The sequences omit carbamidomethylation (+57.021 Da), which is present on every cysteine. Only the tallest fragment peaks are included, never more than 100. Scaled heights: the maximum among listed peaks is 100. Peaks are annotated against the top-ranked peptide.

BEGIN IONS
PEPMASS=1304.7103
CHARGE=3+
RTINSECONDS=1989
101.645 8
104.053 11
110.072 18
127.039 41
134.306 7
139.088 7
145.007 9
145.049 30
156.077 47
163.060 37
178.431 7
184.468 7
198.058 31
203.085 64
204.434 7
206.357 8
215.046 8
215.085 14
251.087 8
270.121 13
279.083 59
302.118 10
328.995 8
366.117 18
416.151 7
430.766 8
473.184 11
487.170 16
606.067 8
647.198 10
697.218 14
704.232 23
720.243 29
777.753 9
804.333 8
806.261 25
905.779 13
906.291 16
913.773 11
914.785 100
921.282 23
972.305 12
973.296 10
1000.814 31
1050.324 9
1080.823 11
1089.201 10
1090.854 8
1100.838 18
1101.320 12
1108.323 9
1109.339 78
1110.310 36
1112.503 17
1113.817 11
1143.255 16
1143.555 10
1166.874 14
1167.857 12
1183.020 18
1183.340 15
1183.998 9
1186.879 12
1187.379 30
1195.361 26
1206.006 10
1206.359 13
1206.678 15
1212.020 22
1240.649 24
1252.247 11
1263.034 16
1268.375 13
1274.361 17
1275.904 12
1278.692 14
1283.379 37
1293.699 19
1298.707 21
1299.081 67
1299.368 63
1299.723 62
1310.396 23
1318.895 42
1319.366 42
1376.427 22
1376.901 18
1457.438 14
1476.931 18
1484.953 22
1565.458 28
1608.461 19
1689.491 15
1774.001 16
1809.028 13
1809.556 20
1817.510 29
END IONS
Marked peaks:
914.785  y16 2+
1109.339  y20 2+
279.083  b2
156.077  y1
1318.895  y24 2+
1283.379  p-CH4SO 3+
1000.814  y18 2+
1187.379  y10
1817.510  y34 2+
720.243  y12 2+
1195.361  y22 2+
806.261  y14 2+
921.282  y8
704.232  y6
1310.396  y24-NH3 2+
1212.020  y34 3+
1376.427  y25 2+
1484.953  y27 2+
1298.707  p-H2O 3+
1608.461  y29 2+
1183.020  y33 3+
1100.838  y20-NH3 2+
366.117  b3
110.072  immonium H
1774.001  y33 2+
487.170  y4
697.218  b7
215.085  b2-CH4SO
1809.028  y34-NH3 2+
905.779  y16-H2O 2+
270.121  y2
972.305  y17 2+
473.184  b6-CH4SO
104.053  immonium M
1080.823  y19 2+
647.198  y5
302.118  b3-CH4SO
777.753  y13 2+
1050.324  y9
251.087  a2
Ranking: {"MM[Oxidation]SGGGCSCGCDSCGDGCGDGCGDHDHEGCGCGCNH": "leaning", "M[Oxidation]MSGGGCSCGCDSCGDGCGDGCGDHDHEGCGCGCNH": "doubtful"}
Species: Bacteroides intestinalis
Neutral mass: 3911.109 Da

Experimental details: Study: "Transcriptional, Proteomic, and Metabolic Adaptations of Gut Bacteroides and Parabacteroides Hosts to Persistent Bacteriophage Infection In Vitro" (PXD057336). Digest: trypsin. Fragment spectra were generated by HCD and measured on Orbitrap Exploris 480.